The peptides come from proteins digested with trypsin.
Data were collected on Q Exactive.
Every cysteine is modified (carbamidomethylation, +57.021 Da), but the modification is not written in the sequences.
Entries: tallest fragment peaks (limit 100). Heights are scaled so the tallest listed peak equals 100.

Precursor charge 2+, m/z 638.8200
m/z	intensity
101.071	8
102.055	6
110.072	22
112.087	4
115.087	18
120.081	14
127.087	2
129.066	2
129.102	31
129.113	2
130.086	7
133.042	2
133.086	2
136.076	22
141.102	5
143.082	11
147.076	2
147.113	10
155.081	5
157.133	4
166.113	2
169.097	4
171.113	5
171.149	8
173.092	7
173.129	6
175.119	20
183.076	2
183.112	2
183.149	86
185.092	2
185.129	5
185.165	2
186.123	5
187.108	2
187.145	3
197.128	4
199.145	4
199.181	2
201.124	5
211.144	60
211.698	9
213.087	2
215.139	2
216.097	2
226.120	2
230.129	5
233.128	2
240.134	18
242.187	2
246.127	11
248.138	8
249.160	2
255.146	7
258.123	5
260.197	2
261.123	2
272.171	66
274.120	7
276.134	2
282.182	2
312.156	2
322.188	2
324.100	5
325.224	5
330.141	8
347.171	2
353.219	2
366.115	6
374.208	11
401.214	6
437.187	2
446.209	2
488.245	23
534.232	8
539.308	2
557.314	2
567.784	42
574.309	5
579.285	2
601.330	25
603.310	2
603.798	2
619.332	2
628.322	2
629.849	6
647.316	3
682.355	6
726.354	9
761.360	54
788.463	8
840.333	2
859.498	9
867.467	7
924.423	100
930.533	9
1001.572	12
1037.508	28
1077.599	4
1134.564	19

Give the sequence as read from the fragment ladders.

The precursor sits at m/z 638.8200 with charge 2+, so the neutral mass is 1275.625 Da.

y series, reading in from the C-terminus, initial value water plus a proton (19.018):
y1 175.119: +156.101 = R
y2 272.171: +97.052 = P
y3 401.214: +129.043 = E
y4 488.245: +87.031 = S
y5 601.330: +113.085 = L/I
y6 761.360: +160.030 = C(+57.02)
y7 924.423: +163.063 = Y
y8 1037.508: +113.085 = L/I
y9 1134.564: +97.056 = P
Taking the last y ion from MH+ leaves 142.07 = perhaps A + A

Stepping through the b ions from the N-terminus, beginning from a proton (1.007):
b2 143.082: +142.075 = perhaps A + A
b3 240.134: +97.052 = P
b4 353.219: +113.085 = L/I

These steps get as far as <gap 142.075>PLYCLSEPR, leaving the gaps open. L is written for L/I.

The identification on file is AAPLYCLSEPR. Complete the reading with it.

142.075: AA, 142.074 by calculation
Its calculated mass is 1275.628 Da, and the precursor gives 1275.625.

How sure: 0.99
Annotation:
ion	m/z
immonium E	102.055
immonium R-NH3	112.087
a2	115.087
immonium R	129.113
immonium C(cam)	133.042
immonium Y	136.076
internal-AP-CO	141.102
b2	143.082
internal-AP	169.097
internal-LS-CO	173.129
y1	175.119
internal-LS-H2O	183.112
internal-PL-CO	183.149
internal-LS	201.124
internal-PL	211.144
b3	240.134
internal-CL-CO	246.127
y2-NH3	255.146
y2	272.171
internal-CL	274.120
internal-APL	282.182
internal-YC	324.100
a4	325.224
b4	353.219
internal-PLY	374.208
y3	401.214
internal-LYC	437.187
y4	488.245
y9²⁺	567.784
y5	601.330
y6	761.360
y7	924.423
y8	1037.508
y9	1134.564